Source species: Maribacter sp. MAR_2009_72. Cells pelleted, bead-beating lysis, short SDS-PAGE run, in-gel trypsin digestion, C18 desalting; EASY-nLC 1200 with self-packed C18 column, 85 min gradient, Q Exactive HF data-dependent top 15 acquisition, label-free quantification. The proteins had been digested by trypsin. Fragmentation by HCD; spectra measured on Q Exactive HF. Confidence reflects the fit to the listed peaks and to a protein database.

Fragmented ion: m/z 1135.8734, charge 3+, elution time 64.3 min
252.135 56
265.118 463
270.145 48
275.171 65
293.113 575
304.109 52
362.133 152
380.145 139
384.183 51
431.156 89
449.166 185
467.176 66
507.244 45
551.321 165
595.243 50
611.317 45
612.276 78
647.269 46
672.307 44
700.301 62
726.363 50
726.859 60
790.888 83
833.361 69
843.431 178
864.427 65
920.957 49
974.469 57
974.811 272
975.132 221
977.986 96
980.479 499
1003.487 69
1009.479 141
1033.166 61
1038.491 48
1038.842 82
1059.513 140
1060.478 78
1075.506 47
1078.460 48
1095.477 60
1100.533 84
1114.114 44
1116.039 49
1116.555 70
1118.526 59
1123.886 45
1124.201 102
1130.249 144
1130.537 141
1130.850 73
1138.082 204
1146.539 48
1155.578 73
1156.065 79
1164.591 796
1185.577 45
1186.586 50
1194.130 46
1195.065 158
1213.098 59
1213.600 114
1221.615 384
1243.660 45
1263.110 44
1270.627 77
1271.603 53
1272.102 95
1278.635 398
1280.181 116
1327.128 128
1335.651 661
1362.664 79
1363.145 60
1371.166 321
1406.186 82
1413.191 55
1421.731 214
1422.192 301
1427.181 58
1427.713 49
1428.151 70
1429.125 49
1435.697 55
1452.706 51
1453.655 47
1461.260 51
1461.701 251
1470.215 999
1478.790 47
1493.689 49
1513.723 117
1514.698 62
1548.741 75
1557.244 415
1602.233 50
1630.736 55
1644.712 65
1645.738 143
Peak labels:
- 1470.22: y25++
- 1164.59: y19++
- 1335.65: y22++
- 293.11: b2
- 265.12: a2
- 1557.24: y27++
- 1278.64: y21++
- 1221.62: y10
- 1371.17: y23++
- 1461.70: y25-NH3++
- 449.17: b4-H2O
- 551.32: y5
- 362.13: b3-H2O
- 1059.51: y17++
- 380.15: b3
- 1327.13: y22-NH3++
- 1513.72: y26++
- 1213.60: y20-NH3++ isotope
- 977.99: y16++
- 790.89: y13++
- 1156.07: y19-NH3++
- 1362.66: y23-NH3++
- 612.28: int. PTANNN
- 1548.74: y27-NH3++
- 1155.58: y19-H2O++
- 1428.15: b24++
- 467.18: b4
- 864.43: y14++
- 275.17: y3
- 726.86: y12++ isotope
- 1213.10: y20-NH3++
- 252.14: int. PTA-H2O
- 1413.19: y24-NH3++
- 726.36: y12++
- 920.96: y15++
- 1116.04: y18++
- 270.15: int. PTA
- 1078.46: b10
- 647.27: b6-H2O
- 611.32: y10++
Putative peptide: YESSPTANNNPIYNLFETENRREDYIAGK
Confidence in the match: 99%
Alternatives: nothing close
Modified residues: none; Formula: C148H221N41O52; Precursor error: +2.2 ppm; Intensity explained: 59%; Backbone bonds with an ion: 17 of 28; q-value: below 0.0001; Observed mass: 3404.598 Da; Order not shown by the fragments: Y1-E2, P5-T6, T18-E19, N20-D24, Y25-I26, A27-K29